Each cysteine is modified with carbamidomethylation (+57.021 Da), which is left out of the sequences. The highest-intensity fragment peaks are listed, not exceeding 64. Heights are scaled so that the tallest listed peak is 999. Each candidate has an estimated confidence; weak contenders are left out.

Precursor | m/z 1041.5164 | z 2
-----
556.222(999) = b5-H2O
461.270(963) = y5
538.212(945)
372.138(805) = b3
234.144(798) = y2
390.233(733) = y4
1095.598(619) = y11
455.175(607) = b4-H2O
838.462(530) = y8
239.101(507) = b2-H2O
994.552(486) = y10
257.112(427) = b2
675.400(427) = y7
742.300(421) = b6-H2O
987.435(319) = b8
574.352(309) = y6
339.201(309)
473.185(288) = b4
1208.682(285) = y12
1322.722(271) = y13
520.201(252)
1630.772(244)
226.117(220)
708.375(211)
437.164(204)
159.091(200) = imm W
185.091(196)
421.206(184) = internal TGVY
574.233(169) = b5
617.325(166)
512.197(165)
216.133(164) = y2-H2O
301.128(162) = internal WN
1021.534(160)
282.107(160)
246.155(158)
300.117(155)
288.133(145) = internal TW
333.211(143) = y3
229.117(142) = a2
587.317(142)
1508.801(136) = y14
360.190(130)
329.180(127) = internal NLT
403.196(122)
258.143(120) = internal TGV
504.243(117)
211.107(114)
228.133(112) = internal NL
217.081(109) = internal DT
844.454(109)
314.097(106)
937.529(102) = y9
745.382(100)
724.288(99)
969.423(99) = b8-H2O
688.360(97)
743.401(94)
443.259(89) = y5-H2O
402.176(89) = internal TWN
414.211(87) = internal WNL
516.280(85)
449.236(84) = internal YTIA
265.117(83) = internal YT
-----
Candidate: (+42.01)-VDDTTWNLTGVYTIAGVSK (90%)
PTMs: acetylation on the N-terminus
Calculated monoisotopic mass: 2081.0317 Da
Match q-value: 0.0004
Protein: Lipid/polyisoprenoid-binding YceI-like domain-containing protein (Fjoh_1781, A5FJ05)
Position in protein: 114-132
Species: Flavobacterium johnsoniae
Neutral mass: 2081.018 Da

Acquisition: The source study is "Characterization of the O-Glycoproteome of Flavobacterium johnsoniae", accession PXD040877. The biological source of the sample is Flavobacterium johnsoniae UW101. Protease used: trypsin. Mass spectrometer used: Orbitrap Fusion Lumos.